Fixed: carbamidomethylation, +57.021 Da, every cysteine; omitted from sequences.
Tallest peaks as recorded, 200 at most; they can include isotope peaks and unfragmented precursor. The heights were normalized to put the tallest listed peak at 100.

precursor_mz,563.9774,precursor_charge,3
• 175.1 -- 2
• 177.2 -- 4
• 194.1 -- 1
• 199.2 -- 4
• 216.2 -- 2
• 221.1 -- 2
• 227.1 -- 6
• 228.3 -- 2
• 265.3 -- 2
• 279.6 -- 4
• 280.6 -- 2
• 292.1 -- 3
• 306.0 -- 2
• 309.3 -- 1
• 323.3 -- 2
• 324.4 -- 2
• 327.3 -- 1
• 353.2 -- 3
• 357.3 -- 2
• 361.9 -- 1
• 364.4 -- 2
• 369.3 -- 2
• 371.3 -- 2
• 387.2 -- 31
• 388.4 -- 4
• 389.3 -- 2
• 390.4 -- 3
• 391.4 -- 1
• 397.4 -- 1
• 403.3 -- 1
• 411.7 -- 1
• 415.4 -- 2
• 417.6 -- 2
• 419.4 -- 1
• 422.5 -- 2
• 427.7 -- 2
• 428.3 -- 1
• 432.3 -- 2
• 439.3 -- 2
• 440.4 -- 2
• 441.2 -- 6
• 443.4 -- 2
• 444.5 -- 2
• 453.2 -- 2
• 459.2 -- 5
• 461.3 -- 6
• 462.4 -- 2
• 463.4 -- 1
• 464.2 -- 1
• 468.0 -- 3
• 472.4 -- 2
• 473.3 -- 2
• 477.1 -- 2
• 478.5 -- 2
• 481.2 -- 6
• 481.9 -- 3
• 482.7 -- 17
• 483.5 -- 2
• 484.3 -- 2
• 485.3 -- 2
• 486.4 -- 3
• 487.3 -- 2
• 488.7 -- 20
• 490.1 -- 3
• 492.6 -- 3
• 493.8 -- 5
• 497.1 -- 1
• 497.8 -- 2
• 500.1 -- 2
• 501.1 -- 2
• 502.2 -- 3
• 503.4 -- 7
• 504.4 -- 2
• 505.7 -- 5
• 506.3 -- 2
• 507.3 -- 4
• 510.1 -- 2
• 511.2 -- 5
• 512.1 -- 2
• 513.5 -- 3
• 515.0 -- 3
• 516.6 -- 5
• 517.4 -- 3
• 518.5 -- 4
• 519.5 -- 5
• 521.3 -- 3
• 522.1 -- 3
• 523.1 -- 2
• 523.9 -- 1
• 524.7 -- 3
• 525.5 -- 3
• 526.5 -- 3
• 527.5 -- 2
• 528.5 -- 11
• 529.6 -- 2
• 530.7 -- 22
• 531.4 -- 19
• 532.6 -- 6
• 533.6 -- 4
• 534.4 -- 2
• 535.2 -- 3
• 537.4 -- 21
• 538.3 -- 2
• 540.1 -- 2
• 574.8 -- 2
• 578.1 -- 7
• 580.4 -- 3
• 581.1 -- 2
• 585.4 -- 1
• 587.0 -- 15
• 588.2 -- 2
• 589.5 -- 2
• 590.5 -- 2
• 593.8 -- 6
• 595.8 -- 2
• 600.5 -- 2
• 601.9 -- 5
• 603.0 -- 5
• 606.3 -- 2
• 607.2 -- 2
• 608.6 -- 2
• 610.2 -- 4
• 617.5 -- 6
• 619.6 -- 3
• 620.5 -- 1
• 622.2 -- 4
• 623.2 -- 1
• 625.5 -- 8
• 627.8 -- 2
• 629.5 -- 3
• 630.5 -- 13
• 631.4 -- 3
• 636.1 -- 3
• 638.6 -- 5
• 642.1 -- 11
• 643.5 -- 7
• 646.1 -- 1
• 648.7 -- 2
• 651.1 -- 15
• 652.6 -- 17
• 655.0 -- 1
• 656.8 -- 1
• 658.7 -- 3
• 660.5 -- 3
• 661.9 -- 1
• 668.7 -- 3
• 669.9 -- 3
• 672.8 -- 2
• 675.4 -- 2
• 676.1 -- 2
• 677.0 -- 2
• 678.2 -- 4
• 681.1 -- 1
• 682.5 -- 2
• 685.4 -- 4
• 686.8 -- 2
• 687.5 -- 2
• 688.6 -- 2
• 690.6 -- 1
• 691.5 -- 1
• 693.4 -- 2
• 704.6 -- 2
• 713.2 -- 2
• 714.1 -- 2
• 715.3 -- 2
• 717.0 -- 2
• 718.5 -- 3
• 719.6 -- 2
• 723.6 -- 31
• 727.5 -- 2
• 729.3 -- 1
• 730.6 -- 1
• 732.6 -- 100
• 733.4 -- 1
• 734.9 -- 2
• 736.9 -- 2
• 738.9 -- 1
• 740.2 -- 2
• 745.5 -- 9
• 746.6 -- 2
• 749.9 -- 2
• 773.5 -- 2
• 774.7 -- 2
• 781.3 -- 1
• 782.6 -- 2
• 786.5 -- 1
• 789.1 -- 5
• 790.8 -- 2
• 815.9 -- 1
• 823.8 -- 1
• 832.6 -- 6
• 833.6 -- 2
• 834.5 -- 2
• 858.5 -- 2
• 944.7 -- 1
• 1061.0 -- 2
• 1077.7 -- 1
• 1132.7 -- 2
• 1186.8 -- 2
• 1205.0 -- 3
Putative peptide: LIYQVSKLDSGVPDR (almost certain)
Modifications: none; Calculated mass: 1688.9097 Da; Cleavages seen: 10 of 14; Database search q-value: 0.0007
Matched peaks: 387.2 (y3); 486.4 (y4); 630.5 (y6); 745.5 (y7); 858.5 (y8); 537.4 (y10^2); 587.0 (y11^2); 651.1 (y12^2); 732.6 (y13^2); 488.7 (y13^3); 390.4 (b3); 518.5 (b4); 617.5 (b5); 704.6 (b6); 832.6 (b7); 530.7 (b9^2); 652.6 (b12^2); 528.5 (y10-18^2); 642.1 (y12-18^2); 723.6 (y13-18^2); 482.7 (y13-18^3); 388.4 (y3 isotope); 631.4 (y6 isotope); 746.6 (y7 isotope); 833.6 (b7 isotope)

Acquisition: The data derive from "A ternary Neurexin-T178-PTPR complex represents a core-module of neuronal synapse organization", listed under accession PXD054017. Organisms in this study: Mus musculus and Rattus norvegicus. Experimental condition: material: brain membrane fraction; treatment: affinity purification with anti-GRM4; method: Orbitrap Elite, CID top10. Proteolysis was carried out with trypsin. Precursor fragmentation: CID. Fragment masses are of low resolution, good to about 0.5 m/z.